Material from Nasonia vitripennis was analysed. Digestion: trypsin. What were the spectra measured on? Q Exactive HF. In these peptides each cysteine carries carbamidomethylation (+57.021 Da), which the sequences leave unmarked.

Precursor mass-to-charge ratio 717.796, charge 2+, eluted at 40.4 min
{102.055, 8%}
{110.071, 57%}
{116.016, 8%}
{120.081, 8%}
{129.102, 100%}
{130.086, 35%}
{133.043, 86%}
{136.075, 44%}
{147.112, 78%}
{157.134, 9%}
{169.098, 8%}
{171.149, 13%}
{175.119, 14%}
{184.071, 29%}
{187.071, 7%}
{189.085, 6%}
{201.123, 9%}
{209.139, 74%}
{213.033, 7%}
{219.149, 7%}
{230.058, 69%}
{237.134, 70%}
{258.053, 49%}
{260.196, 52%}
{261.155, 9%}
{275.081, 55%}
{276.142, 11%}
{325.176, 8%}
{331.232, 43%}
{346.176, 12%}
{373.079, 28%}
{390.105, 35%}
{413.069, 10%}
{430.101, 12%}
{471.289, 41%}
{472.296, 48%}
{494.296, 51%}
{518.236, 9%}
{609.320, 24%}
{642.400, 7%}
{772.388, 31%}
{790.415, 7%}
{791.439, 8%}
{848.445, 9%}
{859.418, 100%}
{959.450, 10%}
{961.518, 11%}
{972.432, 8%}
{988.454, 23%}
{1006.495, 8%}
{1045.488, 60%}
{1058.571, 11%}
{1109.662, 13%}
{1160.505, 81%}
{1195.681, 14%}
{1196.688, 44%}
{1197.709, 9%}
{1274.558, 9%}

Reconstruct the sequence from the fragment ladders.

From precursor m/z 717.796 and charge 2+, the neutral mass comes to 1433.577 Da.

y fragments, read from the C-terminus, starting with one water and one proton (19.018):
y1 147.112: +128.094 = K
y2 260.196: +113.084 = L/I
y3 331.232: +71.036 = A
y4 494.296: +163.064 = Y
y5 609.320: +115.024 = D
y6 772.388: +163.068 = Y
y7 859.418: +87.030 = S
y8 988.454: +129.036 = E
y9 1045.488: +57.034 = G
y10 1160.505: +115.017 = D
y11 1274.558: +114.053 = N
Remainder from the last y ion to MH+: 160.03 = C(+57.02)

b ladder, starting at 1.007 for a proton, read from the N-terminus:
b2 275.081: +274.074 = maybe C(+57.02) + N; order not shown
b3 390.105: +115.024 = D

Match = CNDGESYDYALK, mass (calc.) = 1433.577 Da. The ladders do not distinguish L from I.

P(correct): 0.99
Annotated peaks: 102.06 (immonium E), 129.10 (y1-H2O), 130.09 (y1-NH3), 133.04 (a1), 136.08 (immonium Y), 147.11 (y1), 187.07 (internal-GE), 258.05 (b2-NH3), 260.20 (y2), 275.08 (b2), 331.23 (y3), 373.08 (b3-NH3), 390.11 (b3), 430.10 (b4-NH3), 494.30 (y4), 609.32 (y5), 772.39 (y6), 859.42 (y7), 988.45 (y8), 1045.49 (y9), 1160.51 (y10), 1274.56 (y11)